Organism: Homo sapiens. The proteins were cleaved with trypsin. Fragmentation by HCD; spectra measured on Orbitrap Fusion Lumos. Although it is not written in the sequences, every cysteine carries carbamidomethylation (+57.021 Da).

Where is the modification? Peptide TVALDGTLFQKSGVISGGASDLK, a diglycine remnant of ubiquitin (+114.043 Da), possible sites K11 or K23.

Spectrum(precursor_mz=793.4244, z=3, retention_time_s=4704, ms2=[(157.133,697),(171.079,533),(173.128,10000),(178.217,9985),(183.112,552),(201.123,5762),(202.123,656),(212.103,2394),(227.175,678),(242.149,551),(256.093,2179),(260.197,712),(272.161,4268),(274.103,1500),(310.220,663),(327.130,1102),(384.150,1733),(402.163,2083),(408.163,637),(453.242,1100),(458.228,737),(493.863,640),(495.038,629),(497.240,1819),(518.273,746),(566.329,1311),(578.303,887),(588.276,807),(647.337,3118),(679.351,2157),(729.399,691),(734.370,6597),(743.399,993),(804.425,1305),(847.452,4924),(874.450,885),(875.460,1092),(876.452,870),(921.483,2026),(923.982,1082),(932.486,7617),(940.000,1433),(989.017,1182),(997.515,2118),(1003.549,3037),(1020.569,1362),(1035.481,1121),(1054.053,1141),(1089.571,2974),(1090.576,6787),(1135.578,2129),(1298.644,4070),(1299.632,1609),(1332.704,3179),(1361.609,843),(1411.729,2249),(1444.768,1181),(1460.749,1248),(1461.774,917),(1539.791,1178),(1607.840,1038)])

Looking at y8 at 734.370, y9 at 847.452 and y12 at 1090.576, the match is with K11, not with K23. K11 is the modified position, so the peptide reads TVALDGTLFQK(+114.04)SGVISGGASDLK.

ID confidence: secure
Fragment ions: 173.128 -> a2, 183.112 -> b2-H2O, 201.123 -> b2, 256.093 -> int DGT-H2O, 260.197 -> y2, 272.161 -> b3, 274.103 -> int DGT, 518.273 -> int FQK(+114.04), 647.337 -> y7, 734.370 -> y8, 804.425 -> y15²⁺, 847.452 -> y9, 940.000 -> y18²⁺, 997.515 -> y19²⁺, 1003.549 -> y11, 1054.053 -> y20²⁺, 1089.571 -> y21²⁺, 1090.576 -> y12, 1332.704 -> y13, 1607.840 -> y15